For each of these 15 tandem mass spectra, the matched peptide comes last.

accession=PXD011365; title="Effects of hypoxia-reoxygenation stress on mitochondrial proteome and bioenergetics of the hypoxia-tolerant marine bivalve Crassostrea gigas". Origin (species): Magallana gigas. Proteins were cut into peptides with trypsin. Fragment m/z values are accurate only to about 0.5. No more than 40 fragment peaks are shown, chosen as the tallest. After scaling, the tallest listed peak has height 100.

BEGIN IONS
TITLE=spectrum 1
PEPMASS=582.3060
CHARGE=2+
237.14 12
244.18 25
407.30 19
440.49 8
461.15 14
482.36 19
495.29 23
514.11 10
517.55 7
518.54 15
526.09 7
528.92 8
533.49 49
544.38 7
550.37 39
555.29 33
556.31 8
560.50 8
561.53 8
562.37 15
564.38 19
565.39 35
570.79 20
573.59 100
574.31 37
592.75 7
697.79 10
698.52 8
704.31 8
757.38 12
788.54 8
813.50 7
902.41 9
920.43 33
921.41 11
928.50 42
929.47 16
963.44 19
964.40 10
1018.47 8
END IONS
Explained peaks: 244.18 (y2) | 407.30 (y3) | 963.44 (y8) | 482.36 (y8 2+) | 757.38 (b7) | 920.43 (b8) | 902.41 (b8-H2O) | 573.59 (precursor-H2O 2+) | 921.41 (b8 13C) | 964.40 (y8 13C)
Hits: {"SINSQNIYPK": 0.90}
PTMs: none; Residues whose order the peaks leave open: S1-I2, N3-I7, P9-K10

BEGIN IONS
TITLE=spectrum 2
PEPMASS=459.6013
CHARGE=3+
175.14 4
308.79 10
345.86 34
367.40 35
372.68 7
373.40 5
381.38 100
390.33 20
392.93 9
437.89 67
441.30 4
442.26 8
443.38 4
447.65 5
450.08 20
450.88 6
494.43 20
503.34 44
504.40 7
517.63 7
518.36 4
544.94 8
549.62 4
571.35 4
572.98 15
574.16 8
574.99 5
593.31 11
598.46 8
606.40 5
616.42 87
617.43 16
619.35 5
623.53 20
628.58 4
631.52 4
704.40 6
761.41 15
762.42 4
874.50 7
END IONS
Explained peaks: 390.33 (y4) | 503.34 (y5) | 616.42 (y6) | 308.79 (y6 2+) | 392.93 (y8 2+) | 450.08 (y9 2+) | 631.52 (y12 2+) | 593.31 (b5) | 345.86 (b6 2+) | 761.41 (b7) | 381.38 (b7 2+) | 874.50 (b8) | 437.89 (b8 2+) | 494.43 (b9 2+) | 544.94 (b10 2+) | 571.35 (b11-H2O 2+) | 504.40 (y5 13C) | 617.43 (y6 13C) | 762.42 (b7 13C)
Hits: {"DLHLNPAILTAAK": 0.99}
PTMs: none; Residues whose order the peaks leave open: L2-L4, A11-K13

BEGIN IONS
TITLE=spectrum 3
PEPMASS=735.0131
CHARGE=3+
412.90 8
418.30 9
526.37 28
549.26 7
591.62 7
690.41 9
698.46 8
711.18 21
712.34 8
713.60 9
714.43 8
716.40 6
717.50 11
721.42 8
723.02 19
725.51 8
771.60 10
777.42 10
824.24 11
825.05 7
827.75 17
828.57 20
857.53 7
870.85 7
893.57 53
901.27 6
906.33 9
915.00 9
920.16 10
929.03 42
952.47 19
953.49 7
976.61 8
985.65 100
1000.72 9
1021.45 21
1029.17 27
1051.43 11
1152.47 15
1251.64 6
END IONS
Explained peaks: 418.30 (y4) | 549.26 (y5) | 777.42 (y7) | 906.33 (y8) | 1021.45 (y9) | 1152.47 (y10) | 1251.64 (y11) | 690.41 (y12 2+) | 711.18 (b6) | 824.24 (b7) | 412.90 (b7 2+) | 952.47 (b8) | 1051.43 (b9) | 526.37 (b9 2+) | 591.62 (b10 2+) | 713.60 (b12 2+) | 771.60 (b13 2+) | 827.75 (b14 2+) | 893.57 (b15 2+) | 929.03 (b16 2+) | 985.65 (b17 2+) | 1029.17 (b18 2+) | 976.61 (b17-H2O 2+) | 712.34 (b6 13C) | 825.05 (b7 13C) | 953.49 (b8 13C)
Hits: {"HSEEEVLQVMDEDLMALSK": 0.99}
PTMs: none; Residues whose order the peaks leave open: H1-V6

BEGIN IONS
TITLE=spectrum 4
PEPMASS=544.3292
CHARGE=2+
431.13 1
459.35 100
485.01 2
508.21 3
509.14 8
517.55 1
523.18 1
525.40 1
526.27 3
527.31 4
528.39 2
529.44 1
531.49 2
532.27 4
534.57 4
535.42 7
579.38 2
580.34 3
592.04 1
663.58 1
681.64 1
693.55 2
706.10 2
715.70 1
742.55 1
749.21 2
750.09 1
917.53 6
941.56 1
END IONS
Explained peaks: 508.21 (y4) | 917.53 (y8) | 459.35 (y8 2+) | 580.34 (b6) | 941.56 (b9) | 535.42 (precursor-H2O 2+)
Hits: {"GIPQLAFLTK": 0.90}
PTMs: none; Residues whose order the peaks leave open: G1-I2, P3-A6, F7-T9

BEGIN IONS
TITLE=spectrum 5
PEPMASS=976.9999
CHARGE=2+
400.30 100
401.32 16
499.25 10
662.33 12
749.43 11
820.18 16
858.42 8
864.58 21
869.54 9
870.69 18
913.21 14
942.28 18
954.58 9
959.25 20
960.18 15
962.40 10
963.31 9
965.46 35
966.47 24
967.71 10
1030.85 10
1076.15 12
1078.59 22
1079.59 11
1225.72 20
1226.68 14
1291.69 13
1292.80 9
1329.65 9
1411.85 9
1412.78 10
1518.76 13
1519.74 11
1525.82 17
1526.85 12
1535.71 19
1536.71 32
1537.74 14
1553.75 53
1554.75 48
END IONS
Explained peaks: 400.30 (y4) | 499.25 (y5) | 662.33 (y6) | 749.43 (y7) | 864.58 (y8) | 965.46 (y9) | 1078.59 (y10) | 1225.72 (y11) | 1411.85 (y13) | 1525.82 (y14) | 820.18 (y15 2+) | 869.54 (y16 2+) | 1291.69 (b12) | 1553.75 (b14) | 858.42 (b8-NH3) | 1535.71 (b14-H2O) | 1536.71 (b14-NH3) | 401.32 (y4 13C) | 966.47 (y9 13C) | 1079.59 (y10 13C) | 1226.68 (y11 13C) | 1292.80 (b12 13C) | 1412.78 (y13 13C) | 1526.85 (y14 13C) | 1537.74 (b14-NH3 13C) | 1554.75 (b14 13C)
Hits: {"NTVLNGEFLTDSYVPGVK": 0.99}
PTMs: none; Residues whose order the peaks leave open: N1-T2, G6-E7, P15-K18

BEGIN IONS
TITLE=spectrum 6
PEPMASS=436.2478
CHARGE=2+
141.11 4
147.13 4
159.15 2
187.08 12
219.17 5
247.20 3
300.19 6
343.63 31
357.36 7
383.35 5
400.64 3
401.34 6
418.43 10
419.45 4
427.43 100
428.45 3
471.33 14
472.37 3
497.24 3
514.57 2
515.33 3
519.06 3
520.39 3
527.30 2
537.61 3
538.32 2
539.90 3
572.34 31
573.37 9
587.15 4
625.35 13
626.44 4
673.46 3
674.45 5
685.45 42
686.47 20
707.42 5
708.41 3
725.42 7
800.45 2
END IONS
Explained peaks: 147.13 (y1) | 357.36 (y3) | 471.33 (y4) | 572.34 (y5) | 685.45 (y6) | 343.63 (y6 2+) | 800.45 (y7) | 187.08 (b2) | 300.19 (b3) | 515.33 (b5) | 725.42 (b7) | 383.35 (b4-H2O) | 497.24 (b5-H2O) | 707.42 (b7-H2O) | 159.15 (a2) | 427.43 (precursor-H2O 2+) | 472.37 (y4 13C) | 573.37 (y5 13C) | 686.47 (y6 13C)
Hits: {"ADLTNPIK": 0.99}
PTMs: none; Residues whose order the peaks leave open: P6-I7

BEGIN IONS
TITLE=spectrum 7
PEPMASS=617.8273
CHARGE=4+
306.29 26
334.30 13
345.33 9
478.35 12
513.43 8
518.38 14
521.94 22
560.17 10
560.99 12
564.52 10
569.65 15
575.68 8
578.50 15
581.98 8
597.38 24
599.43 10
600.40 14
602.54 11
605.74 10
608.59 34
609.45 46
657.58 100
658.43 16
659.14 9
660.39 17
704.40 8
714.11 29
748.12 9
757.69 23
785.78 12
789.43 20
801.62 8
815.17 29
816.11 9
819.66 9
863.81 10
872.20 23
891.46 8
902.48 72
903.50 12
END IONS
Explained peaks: 801.62 (y7) | 757.69 (y14 2+) | 815.17 (y15 2+) | 872.20 (y16 2+) | 581.98 (y16 3+) | 478.35 (b8 2+) | 575.68 (y16-H2O 3+) | 521.94 (b9 2+ or y9 2+) | 578.50 (b10 2+ or y10 2+) | 657.58 (y12 2+ or b12 2+) | 714.11 (y13 2+ or b13 2+)
Hits: {"INRDNLNDSISAILQASQDKPR": 0.90}
PTMs: none; Residues whose order the peaks leave open: I1-L6, S9-Q15, A16-R22

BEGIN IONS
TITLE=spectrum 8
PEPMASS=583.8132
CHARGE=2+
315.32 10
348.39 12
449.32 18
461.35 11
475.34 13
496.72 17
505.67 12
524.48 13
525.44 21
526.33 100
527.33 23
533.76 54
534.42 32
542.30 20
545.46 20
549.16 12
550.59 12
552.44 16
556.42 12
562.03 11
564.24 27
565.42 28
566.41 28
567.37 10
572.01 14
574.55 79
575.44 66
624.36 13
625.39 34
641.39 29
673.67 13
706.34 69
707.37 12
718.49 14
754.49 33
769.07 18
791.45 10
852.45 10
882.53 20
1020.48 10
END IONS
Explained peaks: 315.32 (y3) | 526.33 (y5) | 625.39 (y6) | 754.49 (y7) | 882.53 (y8) | 534.42 (y10 2+) | 542.30 (b5) | 641.39 (b6) | 852.45 (b8) | 1020.48 (b10) | 624.36 (b6-NH3) | 574.55 (precursor-H2O 2+) | 527.33 (y5 13C)
Hits: {"VGQQEVPNPAK": 0.99}
PTMs: none; Taxon: Magallana gigas; Residues whose order the peaks leave open: G2-Q3, P7-N8, P9-A10

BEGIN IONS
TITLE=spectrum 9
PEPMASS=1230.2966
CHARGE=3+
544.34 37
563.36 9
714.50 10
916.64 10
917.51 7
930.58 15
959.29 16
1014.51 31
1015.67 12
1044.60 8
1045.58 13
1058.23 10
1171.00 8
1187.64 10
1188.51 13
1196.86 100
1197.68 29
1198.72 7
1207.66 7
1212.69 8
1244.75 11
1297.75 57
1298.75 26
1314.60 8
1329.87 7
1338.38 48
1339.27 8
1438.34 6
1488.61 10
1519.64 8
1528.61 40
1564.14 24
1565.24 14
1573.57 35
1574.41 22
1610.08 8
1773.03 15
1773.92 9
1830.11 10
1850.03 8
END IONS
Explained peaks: 544.34 (y5) | 714.50 (y7) | 916.64 (y9) | 1044.60 (y10) | 1244.75 (y12) | 930.58 (y18 2+) | 959.29 (y19 2+) | 1196.86 (y23 2+) | 1338.38 (y26 2+) | 1528.61 (y30 2+) | 1564.14 (y31 2+) | 563.36 (b6) | 1014.51 (b11) | 1198.72 (b13) | 1297.75 (b14) | 1610.08 (b17) | 1773.03 (b18) | 1830.11 (b19) | 1488.61 (b30 2+) | 1573.57 (b32 2+) | 1187.64 (y23-H2O 2+) | 917.51 (y9 13C) | 1015.67 (b11 13C) | 1298.75 (b14 13C) | 1773.92 (b18 13C)
Hits: {"TPAPPVAPPSVPSVPSQYGPGPNSYTVQTTGLPGQSR": 0.90}
PTMs: none; Residues whose order the peaks leave open: T1-V6, P8-V11, P12-S13, P15-Q17, P20-Y25, T26-V27, G31-L32, P33-R37

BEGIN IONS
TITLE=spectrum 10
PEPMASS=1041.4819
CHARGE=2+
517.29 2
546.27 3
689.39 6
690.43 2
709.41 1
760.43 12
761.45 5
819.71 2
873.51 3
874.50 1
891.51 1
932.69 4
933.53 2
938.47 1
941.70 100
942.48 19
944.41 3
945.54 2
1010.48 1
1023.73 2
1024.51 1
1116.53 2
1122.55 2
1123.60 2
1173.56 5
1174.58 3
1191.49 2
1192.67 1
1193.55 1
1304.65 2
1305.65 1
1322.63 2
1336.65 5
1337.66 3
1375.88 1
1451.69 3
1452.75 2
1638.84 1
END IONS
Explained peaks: 517.29 (y4) | 689.39 (y6) | 760.43 (y7) | 873.51 (y8) | 944.41 (y9) | 1173.56 (y12) | 1336.65 (y13) | 1451.69 (y14) | 941.70 (y17 2+) | 1322.63 (b12) | 932.69 (y17-H2O 2+) | 1304.65 (b12-H2O) | 690.43 (y6 13C) | 761.45 (y7 13C) | 874.50 (y8 13C) | 945.54 (y9 13C) | 1174.58 (y12 13C) | 1337.66 (y13 13C) | 1452.75 (y14 13C)
Hits: {"SIPFWDYGGDAIAGDDNIR": 0.99}
PTMs: none; Residues whose order the peaks leave open: S1-I2, P3-W5, G8-D10, G14-D15, D16-R19

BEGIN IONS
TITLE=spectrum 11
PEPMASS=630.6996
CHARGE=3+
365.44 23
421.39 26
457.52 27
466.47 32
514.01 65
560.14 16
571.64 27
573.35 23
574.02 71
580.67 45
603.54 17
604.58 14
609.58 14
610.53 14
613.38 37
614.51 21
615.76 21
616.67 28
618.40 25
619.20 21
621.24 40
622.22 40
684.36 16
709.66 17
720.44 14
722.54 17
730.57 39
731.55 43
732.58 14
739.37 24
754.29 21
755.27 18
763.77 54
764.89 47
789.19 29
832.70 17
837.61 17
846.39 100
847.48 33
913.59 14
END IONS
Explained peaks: 365.44 (y3) | 731.55 (y7) | 846.39 (y8) | 421.39 (b4) | 730.57 (b7) | 466.47 (b9 2+) | 580.67 (b11 2+) | 763.77 (b15 2+) | 913.59 (b9-H2O) | 457.52 (b9-H2O 2+) | 514.01 (b10-H2O 2+) | 732.58 (y7 13C) | 847.48 (y8 13C)
Hits: {"HGLIPLVNSLDVPGIFAK": 0.90}
PTMs: none; Residues whose order the peaks leave open: H1-I4, P5-V7, N8-S9, V12-I15, F16-K18

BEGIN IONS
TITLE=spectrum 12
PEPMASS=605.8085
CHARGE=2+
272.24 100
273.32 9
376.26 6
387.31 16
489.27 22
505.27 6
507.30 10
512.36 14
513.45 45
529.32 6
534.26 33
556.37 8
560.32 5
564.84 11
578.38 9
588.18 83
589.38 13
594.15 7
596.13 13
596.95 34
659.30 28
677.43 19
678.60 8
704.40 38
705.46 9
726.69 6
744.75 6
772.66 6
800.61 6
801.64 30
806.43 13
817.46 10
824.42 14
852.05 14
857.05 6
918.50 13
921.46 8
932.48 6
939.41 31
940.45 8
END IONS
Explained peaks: 272.24 (y2) | 387.31 (y3) | 534.26 (y4) | 704.40 (y6) | 817.46 (y7) | 918.50 (y8) | 507.30 (b4) | 677.43 (b6) | 824.42 (b7) | 939.41 (b8) | 376.26 (b3-H2O) | 489.27 (b4-H2O) | 659.30 (b6-H2O) | 806.43 (b7-H2O) | 921.46 (b8-H2O) | 578.38 (a5) | 596.95 (precursor-H2O 2+) | 678.60 (b6 13C) | 705.46 (y6 13C) | 940.45 (b8 13C)
Hits: {"EYTLVAFDPR": 0.99}
PTMs: none; Taxon: Magallana gigas; Residues whose order the peaks leave open: E1-Y2, V5-A6, P9-R10

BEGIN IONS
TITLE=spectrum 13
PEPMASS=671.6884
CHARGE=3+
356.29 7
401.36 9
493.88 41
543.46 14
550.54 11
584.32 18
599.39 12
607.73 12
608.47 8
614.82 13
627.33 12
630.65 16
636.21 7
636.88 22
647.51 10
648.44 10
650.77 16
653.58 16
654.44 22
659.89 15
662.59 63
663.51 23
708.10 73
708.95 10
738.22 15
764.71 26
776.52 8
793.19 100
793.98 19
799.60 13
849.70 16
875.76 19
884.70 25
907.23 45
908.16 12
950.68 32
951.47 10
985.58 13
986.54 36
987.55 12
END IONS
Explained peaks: 986.54 (y9) | 493.88 (y9 2+) | 543.46 (y10 2+) | 607.73 (y11 2+) | 708.10 (y13 2+) | 764.71 (y14 2+) | 793.19 (y15 2+) | 849.70 (y16 2+) | 907.23 (y17 2+) | 950.68 (y18 2+) | 599.39 (b6) | 799.60 (b8) | 627.33 (b12 2+) | 987.55 (y9 13C)
Hits: {"ISDLGLAEEVPEGETIKGR": 0.99}
PTMs: none; Residues whose order the peaks leave open: A7-E8, P11-E12, G13-R19

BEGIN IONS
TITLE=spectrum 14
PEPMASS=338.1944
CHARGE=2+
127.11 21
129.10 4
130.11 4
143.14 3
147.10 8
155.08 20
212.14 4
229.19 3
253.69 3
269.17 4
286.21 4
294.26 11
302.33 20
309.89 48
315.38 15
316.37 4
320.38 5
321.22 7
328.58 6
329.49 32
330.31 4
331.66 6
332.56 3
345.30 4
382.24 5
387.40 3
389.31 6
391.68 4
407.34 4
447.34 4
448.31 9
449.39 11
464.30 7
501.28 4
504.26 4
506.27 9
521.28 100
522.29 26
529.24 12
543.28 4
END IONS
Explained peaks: 147.10 (y1) | 294.26 (y2) | 407.34 (y3) | 464.30 (y4) | 521.28 (y5) | 309.89 (y6 2+) | 155.08 (b2) | 212.14 (b3) | 269.17 (b4) | 382.24 (b5) | 529.24 (b6) | 129.10 (y1-H2O) | 130.11 (y1-NH3) | 389.31 (y3-H2O) | 447.34 (y4-NH3) | 504.26 (y5-NH3) | 127.11 (a2) | 501.28 (a6) | 329.49 (precursor-H2O 2+) | 522.29 (y5 13C)
Hits: {"GPGGIFK": 0.99}
PTMs: none; Residues whose order the peaks leave open: none

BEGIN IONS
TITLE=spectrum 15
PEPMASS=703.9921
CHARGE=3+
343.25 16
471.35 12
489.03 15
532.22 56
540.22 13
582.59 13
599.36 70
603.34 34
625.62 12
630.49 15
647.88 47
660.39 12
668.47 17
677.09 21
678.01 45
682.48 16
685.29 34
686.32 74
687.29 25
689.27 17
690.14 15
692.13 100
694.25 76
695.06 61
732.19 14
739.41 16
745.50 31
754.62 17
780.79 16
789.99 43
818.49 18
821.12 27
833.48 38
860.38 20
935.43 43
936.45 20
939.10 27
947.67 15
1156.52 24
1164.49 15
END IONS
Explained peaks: 532.22 (y5) | 603.34 (y6) | 732.19 (y7) | 582.59 (y11 2+) | 625.62 (y12 2+) | 682.48 (y13 2+) | 660.39 (b7) | 860.38 (b9) | 754.62 (b15 2+) | 789.99 (b16 2+) | 818.49 (b17 2+) | 939.10 (y19-H2O 2+) | 630.49 (b13-H2O 2+) | 745.50 (b15-H2O 2+) | 780.79 (b16-H2O 2+) | 833.48 (y8 or y16 2+) | 947.67 (b10 or y19 2+)
Hits: {"SQSAATNSLSNSETEAGSVNR": 0.90}
PTMs: none; Taxon: Magallana gigas; Residues whose order the peaks leave open: S1-N7, N11-T14, S18-R21